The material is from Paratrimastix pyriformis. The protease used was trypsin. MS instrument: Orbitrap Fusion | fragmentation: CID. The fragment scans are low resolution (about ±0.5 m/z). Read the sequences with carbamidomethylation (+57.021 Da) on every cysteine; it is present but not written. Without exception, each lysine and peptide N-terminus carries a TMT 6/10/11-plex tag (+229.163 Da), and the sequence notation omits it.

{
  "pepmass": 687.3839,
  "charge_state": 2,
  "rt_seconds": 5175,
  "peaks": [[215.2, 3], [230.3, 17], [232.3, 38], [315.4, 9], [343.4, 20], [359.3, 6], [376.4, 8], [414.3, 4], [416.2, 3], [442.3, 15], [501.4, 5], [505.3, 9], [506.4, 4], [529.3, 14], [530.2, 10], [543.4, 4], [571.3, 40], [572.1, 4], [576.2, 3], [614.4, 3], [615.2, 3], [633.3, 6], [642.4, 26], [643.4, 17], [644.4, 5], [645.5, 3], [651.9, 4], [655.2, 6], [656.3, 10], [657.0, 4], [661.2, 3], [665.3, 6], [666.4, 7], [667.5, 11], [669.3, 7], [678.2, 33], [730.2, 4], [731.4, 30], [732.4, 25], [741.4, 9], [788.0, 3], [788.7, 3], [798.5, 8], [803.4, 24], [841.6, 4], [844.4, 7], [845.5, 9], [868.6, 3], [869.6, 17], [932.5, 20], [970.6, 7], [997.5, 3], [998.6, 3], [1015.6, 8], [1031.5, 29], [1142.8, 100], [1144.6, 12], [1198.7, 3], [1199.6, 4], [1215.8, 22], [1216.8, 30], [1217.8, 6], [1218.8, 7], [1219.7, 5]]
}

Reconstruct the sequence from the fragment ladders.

The precursor at m/z 687.3839, charge 2+, has a neutral mass of 1372.753 Da.

Start at 19.018 (water plus a proton) and follow the y series from the C-terminus:
y2 232.3: +213.3 = a mass that would fit G + R, or N + V
y ion 505.3: +273.0 = a mass that would fit C(+57.02) + L/I, or S + W
y ion 576.2: +70.9 = A
y ion 633.3: +57.1 = G
y ion 803.4: +170.1 = a mass that would fit A + V, or G + L/I
y ion 932.5: +129.1 = E
y ion 1031.5: +99.0 = V
Remainder from the last y ion to MH+: 342.3 = L/I with the terminal +229.16

The b ladder begins at 1.007 (a proton) and is read from the N-terminus:
b1 343.4: +342.4 = L/I with the terminal +229.16
b2 442.3: +98.9 = V
b3 571.3: +129.0 = E
b5 741.4: +170.1 = a mass that would fit A + V, or G + L/I
b6 798.5: +57.1 = G
b7 869.6: +71.1 = A
b8 970.6: +101.0 = T
b10 1142.8: +172.2 = a mass that would fit A + T, or D + G
b11 1199.6: +56.8 = G
From the final b ion to the whole peptide (MH+ minus water): 156.1 = R

Combined: LVE{170.1}GAT{172.2}GR. These steps give only the mass of each gap. L stands for leucine or isoleucine, which have the same mass.

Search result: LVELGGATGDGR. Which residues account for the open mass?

LG weighs 170.106, for the gap of 170.1.
GD weighs 172.048, for the gap of 172.2.
The whole peptide comes to 1372.751 Da, against 1372.753 measured.

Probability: 0.99
Fragment assignments:
ion	m/z
y2-NH3	215.2
y2	232.3
a1	315.4
b1	343.4
a2	414.3
b2	442.3
y5	505.3
a3	543.4
b3	571.3
b3 13C	572.1
y6	576.2
y7	633.3
a4	656.3
b4-H2O	666.4
precursor-H2O²⁺	678.2
b5	741.4
b6	798.5
y9	803.4
a7	841.6
b7	869.6
y10	932.5
b8	970.6
y11	1031.5
b10	1142.8
b11	1199.6